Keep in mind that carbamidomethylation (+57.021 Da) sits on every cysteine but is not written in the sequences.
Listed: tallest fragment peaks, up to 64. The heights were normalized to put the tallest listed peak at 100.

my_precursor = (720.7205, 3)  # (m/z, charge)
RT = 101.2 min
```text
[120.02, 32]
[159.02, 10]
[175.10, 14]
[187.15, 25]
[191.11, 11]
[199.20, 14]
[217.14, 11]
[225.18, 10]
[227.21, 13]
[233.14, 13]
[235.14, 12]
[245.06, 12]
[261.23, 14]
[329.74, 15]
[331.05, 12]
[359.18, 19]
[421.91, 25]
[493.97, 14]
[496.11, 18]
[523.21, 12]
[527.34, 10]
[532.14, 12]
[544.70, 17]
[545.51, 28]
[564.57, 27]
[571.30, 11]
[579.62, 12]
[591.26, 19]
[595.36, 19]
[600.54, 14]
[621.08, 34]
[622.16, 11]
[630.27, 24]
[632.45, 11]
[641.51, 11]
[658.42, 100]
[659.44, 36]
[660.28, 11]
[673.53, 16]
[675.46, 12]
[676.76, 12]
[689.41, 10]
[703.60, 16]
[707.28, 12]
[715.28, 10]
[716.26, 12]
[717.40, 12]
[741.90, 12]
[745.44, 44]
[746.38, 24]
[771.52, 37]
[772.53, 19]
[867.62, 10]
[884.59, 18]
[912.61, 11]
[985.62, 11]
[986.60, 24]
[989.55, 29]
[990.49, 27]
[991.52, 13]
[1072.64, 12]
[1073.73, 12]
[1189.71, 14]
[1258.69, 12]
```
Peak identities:
120.02	Imm-F
159.02	Imm-W
175.10	y1
329.74	y6++
421.91	b7++
527.34	b4-H2O
544.70	b9++
632.45	b5
658.42	y6
659.44	y6 M+1
717.40	a6
745.44	b6
746.38	b6 M+1
771.52	y7
772.53	y7 M+1
884.59	y8
985.62	y9
989.55	b8
1072.64	y10
1258.69	b11-H2O
Top hit: RDWSSLPFVSTLLPSGLER, confident, 99%
Modified residues: none; Precursor error: +1.0 ppm; Explained intensity: 42%; Backbone bonds with an ion: 10 of 18; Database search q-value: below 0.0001; Protein: ER membrane protein complex subunit 1 (TGME49_205740, S8F8Q7); Protein positions: 560-578; Protein's organism: Toxoplasma gondii; Measured neutral mass: 2159.140 Da

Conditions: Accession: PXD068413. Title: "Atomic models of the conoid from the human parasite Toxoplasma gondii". The biological material was derived from Toxoplasma gondii. Digestion: trypsin. These spectra were measured on Orbitrap Eclipse. MS2 resolution: low (0.5 m/z tolerance).